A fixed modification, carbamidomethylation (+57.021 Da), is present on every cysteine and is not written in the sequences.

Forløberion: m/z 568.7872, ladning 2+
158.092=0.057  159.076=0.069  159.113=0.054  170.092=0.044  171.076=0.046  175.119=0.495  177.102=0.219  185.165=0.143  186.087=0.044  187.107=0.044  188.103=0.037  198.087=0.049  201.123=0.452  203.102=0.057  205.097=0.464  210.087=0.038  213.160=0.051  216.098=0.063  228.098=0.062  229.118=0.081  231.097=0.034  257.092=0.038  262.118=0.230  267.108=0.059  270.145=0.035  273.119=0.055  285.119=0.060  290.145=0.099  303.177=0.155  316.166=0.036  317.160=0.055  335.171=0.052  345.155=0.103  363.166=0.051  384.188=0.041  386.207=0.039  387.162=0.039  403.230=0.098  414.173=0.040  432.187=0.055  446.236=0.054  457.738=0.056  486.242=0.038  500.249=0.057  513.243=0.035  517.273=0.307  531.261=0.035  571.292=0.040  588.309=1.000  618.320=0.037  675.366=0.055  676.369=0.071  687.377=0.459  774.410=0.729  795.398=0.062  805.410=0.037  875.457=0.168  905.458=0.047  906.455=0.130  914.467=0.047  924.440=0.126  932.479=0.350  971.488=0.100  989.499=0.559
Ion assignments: 158.092: y1-NH3, 159.076: internal GT, 159.113: internal SV-CO, 175.119: y1, 177.102: a2, 186.087: internal AN, 187.107: internal SV, 198.087: internal GGT-H2O, 201.123: internal LD-CO, 205.097: b2, 216.098: internal GGT, 229.118: internal LD, 262.118: b3, 273.119: y2-NH3, 290.145: y2, 335.171: a4, 345.155: b4-H2O, 363.166: b4, 386.207: y3-NH3, 403.230: y3, 432.187: b5-H2O, 457.738: y9-H2O²⁺, 500.249: y4-NH3, 517.273: y4, 531.261: b6-H2O, 588.309: y5, 687.377: y6, 774.410: y7, 875.457: y8, 914.467: y9-H2O, 932.479: y9, 971.488: y10-H2O, 989.499: y10
Proposed peptide: FGGTSVANLDR (0.99)
Modifications: none; Share of listed intensity explained: 79%; Cleavages seen: 10 of 10; Protein: Aspartokinase (SPO3035, Q5LP17); Taxon: Ruegeria pomeroyi; Residues whose order the peaks leave open: none

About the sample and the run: The study covers Alteromonas macleodii and Ruegeria pomeroyi DSS-3. Digestion protease: trypsin. The mass spectrometer was Orbitrap Fusion.